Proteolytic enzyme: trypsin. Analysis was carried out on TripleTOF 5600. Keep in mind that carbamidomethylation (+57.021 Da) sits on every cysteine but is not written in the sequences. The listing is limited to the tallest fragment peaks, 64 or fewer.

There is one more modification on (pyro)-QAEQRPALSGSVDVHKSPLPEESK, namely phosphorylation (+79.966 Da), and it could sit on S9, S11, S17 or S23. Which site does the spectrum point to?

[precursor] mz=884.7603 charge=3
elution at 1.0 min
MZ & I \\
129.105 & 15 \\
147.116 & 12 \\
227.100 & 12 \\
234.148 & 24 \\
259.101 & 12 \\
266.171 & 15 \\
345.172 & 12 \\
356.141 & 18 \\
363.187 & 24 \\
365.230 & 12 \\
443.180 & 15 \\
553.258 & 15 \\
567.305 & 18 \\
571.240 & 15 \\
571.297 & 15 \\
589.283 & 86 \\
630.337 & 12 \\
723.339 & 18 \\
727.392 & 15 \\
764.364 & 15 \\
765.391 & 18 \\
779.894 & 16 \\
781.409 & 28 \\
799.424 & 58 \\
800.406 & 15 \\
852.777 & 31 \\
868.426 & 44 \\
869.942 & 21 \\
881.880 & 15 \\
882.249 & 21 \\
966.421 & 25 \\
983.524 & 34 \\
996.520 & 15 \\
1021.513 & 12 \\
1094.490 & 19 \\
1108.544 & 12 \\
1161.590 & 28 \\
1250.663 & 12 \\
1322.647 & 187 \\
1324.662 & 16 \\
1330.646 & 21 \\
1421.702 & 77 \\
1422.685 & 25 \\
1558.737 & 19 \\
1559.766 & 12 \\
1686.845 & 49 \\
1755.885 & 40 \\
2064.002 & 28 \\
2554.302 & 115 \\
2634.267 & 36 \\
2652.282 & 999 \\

Putting the modification on S17 matches b13 at 1322.647, b14 at 1421.702 and b16 at 1686.845; putting it on S11 does not. S17, not S23, is consistent with y5 at 589.283, y7 at 799.424 and b19 at 2064.002. On the basis of b13 at 1322.647, b14 at 1421.702 and b16 at 1686.845, the site that fits is S17, not S9. The position is S17, as in (pyro)-QAEQRPALSGSVDVHKS(ph)PLPEESK.

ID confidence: very high, 99%
Fragment annotation: 2652.282 -> precursor, 1322.647 -> b13, 589.283 -> y5, 1421.702 -> b14, 799.424 -> y7, 1686.845 -> b16, 868.426 -> y8-H3PO4, 1755.885 -> b17-H3PO4, 983.524 -> b19-H3PO4^2, 781.409 -> y7-H2O, 2064.002 -> b19, 966.421 -> y8, 234.148 -> y2, 363.187 -> y3, 1330.646 -> y11, 1558.737 -> b15, 567.305 -> y10-H3PO4^2, 723.339 -> y12^2, 779.894 -> b15^2, 443.180 -> int. PEES, 764.364 -> b7, 996.520 -> y9-H3PO4, 345.172 -> y3-H2O, 365.230 -> int. VHK, 1021.513 -> b10, 1108.544 -> b11